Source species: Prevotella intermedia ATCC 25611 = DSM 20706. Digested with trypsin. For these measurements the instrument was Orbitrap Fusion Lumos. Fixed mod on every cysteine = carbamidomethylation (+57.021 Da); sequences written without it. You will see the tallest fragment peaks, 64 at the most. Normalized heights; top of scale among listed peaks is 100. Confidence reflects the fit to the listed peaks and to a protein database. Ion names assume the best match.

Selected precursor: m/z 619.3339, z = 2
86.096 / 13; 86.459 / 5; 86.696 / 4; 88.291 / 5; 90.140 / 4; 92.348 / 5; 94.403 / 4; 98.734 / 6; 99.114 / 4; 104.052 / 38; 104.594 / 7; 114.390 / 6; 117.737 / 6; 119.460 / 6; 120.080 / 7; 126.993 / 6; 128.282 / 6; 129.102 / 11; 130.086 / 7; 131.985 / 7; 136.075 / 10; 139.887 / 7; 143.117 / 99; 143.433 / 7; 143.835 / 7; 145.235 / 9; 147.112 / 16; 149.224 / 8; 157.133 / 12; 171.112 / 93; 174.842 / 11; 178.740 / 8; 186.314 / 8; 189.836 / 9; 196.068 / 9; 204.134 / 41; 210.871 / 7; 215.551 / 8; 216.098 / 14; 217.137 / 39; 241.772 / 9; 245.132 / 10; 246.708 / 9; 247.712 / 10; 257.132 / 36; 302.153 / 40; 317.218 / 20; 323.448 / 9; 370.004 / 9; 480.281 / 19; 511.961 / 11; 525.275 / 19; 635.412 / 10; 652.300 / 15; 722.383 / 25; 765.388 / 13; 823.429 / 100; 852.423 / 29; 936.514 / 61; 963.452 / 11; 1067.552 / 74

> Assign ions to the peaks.
147.112 y1; 204.134 y2; 317.218 y3; 480.281 y4; 722.383 y6; 823.429 y7; 936.514 y8; 1067.552 y9; 171.112 b2; 302.153 b3; 129.102 y1-H2O; 130.086 y1-NH3; 525.275 y9-H2O(2+); 143.117 a2; 216.098 internal TN; 217.137 internal ML-CO; 245.132 internal ML; 86.096 Imm-L/I; 104.052 Imm-M; 136.075 Imm-Y

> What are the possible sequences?
AVMLTNQYLGK
Conf.: near certain, 99%
Close rivals: none found

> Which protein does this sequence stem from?
Lipocalin-like domain-containing protein (CUB97_07310, A0A2M8MA30), residues 250 to 260; it is shared, with other genes numbering 13.